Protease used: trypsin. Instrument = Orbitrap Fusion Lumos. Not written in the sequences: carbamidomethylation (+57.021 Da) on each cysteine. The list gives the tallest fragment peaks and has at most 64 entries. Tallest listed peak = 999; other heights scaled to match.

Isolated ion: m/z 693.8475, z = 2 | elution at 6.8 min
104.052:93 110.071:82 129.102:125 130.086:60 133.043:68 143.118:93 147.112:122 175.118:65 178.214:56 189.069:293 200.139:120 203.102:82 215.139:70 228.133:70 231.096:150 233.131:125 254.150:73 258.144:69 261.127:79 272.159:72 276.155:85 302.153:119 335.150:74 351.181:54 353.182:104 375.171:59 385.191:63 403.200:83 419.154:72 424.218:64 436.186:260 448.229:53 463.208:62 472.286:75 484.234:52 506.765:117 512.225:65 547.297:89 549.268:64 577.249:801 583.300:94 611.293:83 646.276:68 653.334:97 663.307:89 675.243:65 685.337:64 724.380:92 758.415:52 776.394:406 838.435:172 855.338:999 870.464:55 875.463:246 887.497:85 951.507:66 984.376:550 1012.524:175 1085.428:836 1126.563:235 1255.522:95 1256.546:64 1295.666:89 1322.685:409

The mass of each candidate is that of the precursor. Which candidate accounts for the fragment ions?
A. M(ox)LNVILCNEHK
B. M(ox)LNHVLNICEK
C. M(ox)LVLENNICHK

Pick B, M(ox)LNHVLNICEK.

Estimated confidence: confident
Peak annotations: 776.39 y6; 436.19 y3; 875.46 y7; 1126.56 y9; 1012.52 y8; 233.13 a2; 129.10 y1-18; 147.11 y1; 506.77 y8^2; 583.30 a5; 104.05 immonium M; 724.38 b6; 663.31 y5; 547.30 b5-64; 276.16 y2; 611.29 b5; 110.07 immonium H; 261.13 b2; 419.15 y3-17; 258.14 y2-18; 133.04 immonium C(cam); 951.51 b8; 512.23 b4; 549.27 y4; 685.34 p-17^2; 130.09 y1-17; 375.17 b3; 448.23 b4-64; 484.23 a4